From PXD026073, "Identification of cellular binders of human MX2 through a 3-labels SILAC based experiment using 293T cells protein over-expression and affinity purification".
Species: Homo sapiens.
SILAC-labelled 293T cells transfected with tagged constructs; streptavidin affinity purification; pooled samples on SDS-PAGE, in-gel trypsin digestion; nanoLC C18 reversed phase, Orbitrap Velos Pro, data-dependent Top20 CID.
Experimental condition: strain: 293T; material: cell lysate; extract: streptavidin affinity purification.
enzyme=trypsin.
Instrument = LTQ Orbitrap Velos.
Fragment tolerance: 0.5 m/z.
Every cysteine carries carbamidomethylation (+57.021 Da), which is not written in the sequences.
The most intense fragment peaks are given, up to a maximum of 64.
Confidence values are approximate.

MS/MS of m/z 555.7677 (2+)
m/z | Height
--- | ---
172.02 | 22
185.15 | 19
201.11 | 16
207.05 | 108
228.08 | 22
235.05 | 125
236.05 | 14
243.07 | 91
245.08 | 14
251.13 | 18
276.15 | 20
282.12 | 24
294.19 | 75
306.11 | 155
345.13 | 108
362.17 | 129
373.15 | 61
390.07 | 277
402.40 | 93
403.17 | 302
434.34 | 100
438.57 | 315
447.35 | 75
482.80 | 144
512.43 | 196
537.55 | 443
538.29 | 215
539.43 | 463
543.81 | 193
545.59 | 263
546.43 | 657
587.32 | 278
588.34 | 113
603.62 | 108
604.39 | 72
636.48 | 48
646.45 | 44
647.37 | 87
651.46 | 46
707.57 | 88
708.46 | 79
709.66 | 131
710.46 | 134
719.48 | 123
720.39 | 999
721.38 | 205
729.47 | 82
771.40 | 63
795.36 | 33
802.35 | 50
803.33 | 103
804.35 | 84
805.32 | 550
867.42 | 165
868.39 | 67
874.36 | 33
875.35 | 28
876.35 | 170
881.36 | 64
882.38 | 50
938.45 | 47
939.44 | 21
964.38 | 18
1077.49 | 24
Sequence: SFAPGMSTFR(+10) (prob. 0.98)
Formula: C43[13C]6H73N9[15N]4O14S
Calculated mass: 1109.5203 Da
Mass error: +0.5 ppm
Intensity explained: 29%
Bonds covered: 5 of 9
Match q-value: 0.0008
Observed mass: 1109.521 Da
Interpreted peaks: parent-H2O++ 546.43; y7+ 805.32; y8++ 438.57; b4+ 403.17; y9++ 512.43; y8+ 876.35; b3+ 306.11; b2+ 235.05; a2+ 207.05; y1+ 185.15